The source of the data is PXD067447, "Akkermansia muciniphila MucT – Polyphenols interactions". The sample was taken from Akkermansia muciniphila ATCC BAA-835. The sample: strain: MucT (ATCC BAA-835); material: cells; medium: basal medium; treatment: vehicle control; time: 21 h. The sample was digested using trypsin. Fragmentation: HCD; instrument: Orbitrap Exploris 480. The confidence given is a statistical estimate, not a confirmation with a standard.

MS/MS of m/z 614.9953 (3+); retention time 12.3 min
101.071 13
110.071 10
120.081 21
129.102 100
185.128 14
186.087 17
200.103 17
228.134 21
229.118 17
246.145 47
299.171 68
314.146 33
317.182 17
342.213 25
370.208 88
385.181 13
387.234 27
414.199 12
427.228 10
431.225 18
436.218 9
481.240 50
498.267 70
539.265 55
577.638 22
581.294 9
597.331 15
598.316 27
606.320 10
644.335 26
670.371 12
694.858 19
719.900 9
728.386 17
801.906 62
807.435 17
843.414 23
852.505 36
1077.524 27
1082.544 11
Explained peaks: 852.505 = y8+, 670.371 = y13++, 719.900 = y14++ +V, 129.102 = y1-H2O+, 101.071 = a2+, 110.071 = imm(H), 120.081 = imm(F)
Proposed peptide: AGFEVSTEAVPASHKGKK
Probability: 60%
Precursor neutral mass: 1841.964 Da